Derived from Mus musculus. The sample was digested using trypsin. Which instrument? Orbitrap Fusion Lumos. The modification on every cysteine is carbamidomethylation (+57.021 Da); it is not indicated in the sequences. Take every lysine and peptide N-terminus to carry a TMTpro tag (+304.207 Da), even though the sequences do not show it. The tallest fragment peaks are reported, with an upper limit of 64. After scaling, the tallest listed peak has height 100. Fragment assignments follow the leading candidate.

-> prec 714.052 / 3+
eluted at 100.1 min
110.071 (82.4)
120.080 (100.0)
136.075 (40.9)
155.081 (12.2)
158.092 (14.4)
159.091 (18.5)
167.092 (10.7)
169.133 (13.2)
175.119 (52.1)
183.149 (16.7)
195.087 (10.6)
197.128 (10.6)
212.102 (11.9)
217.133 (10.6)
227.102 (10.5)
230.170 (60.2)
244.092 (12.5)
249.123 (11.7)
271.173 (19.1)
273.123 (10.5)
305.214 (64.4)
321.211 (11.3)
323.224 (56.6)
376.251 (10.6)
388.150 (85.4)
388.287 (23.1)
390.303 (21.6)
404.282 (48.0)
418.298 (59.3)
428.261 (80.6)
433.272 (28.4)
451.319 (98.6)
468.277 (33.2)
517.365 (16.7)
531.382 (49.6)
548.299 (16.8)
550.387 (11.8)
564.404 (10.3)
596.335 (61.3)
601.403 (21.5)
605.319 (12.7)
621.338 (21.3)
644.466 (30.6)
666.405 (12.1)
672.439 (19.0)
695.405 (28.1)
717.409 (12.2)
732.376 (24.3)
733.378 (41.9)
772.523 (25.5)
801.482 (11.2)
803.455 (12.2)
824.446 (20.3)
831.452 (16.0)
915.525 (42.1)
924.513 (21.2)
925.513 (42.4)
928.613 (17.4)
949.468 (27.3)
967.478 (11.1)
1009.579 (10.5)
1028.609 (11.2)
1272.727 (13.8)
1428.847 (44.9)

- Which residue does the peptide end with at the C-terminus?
  Arginine, symbol R.

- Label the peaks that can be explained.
  136.08 (Imm-Y), 158.09 (y1-NH3), 175.12 (y1), 271.17 (y2-NH3), 305.21 (intact tag), 468.28 (b1), 596.34 (b2), 601.40 (y5), 672.44 (y6), 695.41 (b3), 801.48 (y7), 824.45 (b4), 915.53 (y8), 1028.61 (y9)

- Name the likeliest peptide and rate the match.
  {"YQVEQCINEASIIIR": 0.99}

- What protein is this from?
  Spermatid perinuclear RNA-binding protein (Strbp, Q91WM1), residues 137 to 151.